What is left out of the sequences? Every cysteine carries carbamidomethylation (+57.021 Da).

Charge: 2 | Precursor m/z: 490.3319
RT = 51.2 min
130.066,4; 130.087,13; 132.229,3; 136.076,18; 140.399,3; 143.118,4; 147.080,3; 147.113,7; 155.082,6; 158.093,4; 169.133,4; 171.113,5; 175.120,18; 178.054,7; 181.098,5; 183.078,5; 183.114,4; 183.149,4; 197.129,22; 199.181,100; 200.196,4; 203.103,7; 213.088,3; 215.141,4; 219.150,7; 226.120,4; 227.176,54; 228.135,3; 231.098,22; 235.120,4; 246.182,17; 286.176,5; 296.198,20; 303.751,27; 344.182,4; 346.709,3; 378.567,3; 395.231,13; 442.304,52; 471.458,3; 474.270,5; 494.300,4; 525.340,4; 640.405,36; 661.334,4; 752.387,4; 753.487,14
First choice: LLLPTPVVK
ID confidence: secure
Mods: none; Calculated mass: 978.6478 Da; Mass error: +1.5 ppm; Bonds covered: 5 of 8; Observed mass: 978.649 Da; Order not shown by the fragments: P4-T5, P6-V7
Labelled peaks: a2 = 199.181; b2 = 227.176; y4 = 442.304; y6 = 640.405; internal-PV = 197.129; internal-PVV = 296.198; y2 = 246.182; y7 = 753.487; internal-PTPV = 395.231; y1-NH3 = 130.087; y1 = 147.113; y5-H2O = 525.340; internal-PV-CO = 169.133; internal-PTPVV = 494.300

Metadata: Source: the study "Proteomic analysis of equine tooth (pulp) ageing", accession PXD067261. Species: Equus caballus. Sample conditions: material: dental pulp of cheek tooth; extract: guanidine hydrochloride extract. The enzyme used for digestion was trypsin. These spectra were measured on Q Exactive HF.